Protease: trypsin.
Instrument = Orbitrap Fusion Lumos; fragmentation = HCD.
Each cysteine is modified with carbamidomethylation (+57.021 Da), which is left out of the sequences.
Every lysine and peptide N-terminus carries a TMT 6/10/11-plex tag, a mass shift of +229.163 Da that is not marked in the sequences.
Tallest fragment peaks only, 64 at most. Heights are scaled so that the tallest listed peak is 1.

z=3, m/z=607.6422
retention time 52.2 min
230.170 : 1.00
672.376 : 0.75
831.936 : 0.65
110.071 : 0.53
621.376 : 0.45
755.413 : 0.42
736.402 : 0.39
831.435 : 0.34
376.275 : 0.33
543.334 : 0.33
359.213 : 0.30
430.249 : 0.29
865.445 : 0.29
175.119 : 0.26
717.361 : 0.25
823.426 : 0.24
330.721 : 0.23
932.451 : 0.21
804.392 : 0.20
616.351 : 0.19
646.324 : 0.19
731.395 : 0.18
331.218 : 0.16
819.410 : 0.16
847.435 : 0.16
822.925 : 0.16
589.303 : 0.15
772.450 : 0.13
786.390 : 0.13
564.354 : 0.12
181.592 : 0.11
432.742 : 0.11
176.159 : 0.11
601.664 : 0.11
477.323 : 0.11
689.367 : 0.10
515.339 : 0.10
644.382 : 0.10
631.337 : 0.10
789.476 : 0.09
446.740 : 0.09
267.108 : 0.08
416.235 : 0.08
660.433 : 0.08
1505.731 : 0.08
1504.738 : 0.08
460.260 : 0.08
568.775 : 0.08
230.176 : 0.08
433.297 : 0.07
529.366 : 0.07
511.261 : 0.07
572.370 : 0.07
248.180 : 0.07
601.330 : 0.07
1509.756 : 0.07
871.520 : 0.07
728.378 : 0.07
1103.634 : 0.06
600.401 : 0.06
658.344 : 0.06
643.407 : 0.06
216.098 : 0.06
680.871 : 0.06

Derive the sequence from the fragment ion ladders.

The precursor ion at m/z 607.6422 carries charge 3+, so its neutral mass is 1819.905 Da.

Reading the y ions from the C-terminus, with water plus a proton (19.018) as the start:
y1 376.275: +357.257 = K(+229.16)
y2 477.323: +101.048 = T
y3 564.354: +87.031 = S
y4 621.376: +57.022 = G
y5 736.402: +115.026 = a gap consistent with D
y6 865.445: +129.043 = E
From the last y ion to the whole peptide (MH+): 955.47 = an open gap

The b series is read from the N-terminus and starts from a proton (1.007):
b1 359.213: +358.206 = E with the terminal +229.16
b2 430.249: +71.036 = A
b3 543.334: +113.085 = L/I
b4 672.376: +129.042 = E
b5 819.410: +147.034 = M(+15.99)

Between the cleavages of b 819.410 and y 865.445, by the precursor mass: 137.06 = H

What the steps support is EALEM(ox)HE[115.026 Da]GSTK; they leave the rest open. L = Leu or Ile.

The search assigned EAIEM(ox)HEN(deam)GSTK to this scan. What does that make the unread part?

115.026: N(deam), 115.027 by calculation
The whole peptide comes to 1819.903 Da, against 1819.905 measured.

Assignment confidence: 99%
Explained peaks:
230.17 → tag ion
672.38 → b4
110.07 → immonium H
621.38 → y4
755.41 → b5-CH4SO
736.40 → y5
376.28 → y1
543.33 → b3
359.21 → b1
430.25 → b2
865.45 → y6
331.22 → a1
819.41 → b5
847.44 → y6-H2O
564.35 → y3
477.32 → y2
515.34 → a3
644.38 → a4